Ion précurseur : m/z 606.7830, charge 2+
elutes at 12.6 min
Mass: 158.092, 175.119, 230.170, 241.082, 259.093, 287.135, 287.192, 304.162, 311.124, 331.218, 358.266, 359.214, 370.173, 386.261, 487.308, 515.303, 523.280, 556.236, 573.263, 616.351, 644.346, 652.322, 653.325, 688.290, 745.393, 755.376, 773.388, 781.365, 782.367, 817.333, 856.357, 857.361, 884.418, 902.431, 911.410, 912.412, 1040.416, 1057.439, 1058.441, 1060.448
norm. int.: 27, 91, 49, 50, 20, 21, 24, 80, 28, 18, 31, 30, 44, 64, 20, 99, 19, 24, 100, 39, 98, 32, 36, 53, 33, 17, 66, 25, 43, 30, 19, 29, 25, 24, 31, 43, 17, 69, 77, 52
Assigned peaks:
- 175.119: y1
- 304.162: y2
- 359.214: b1
- 158.092: y1-NH3
- 287.135: y2-NH3
- 331.218: a1
- 230.170: whole tag
Matches:
  (tmt)-EYEEEER, probability 0.90
Modifications: a TMT 6/10/11-plex tag on the N-terminus
Calculated monoisotopic mass: 1211.5509 Da
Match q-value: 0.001
Order taken from the database: Y2-E5

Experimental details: The sample is from Rattus norvegicus. Experimental condition: material: whole brain. Protein digestion was performed with trypsin. Spectra from Orbitrap Fusion, fragmentation method HCD.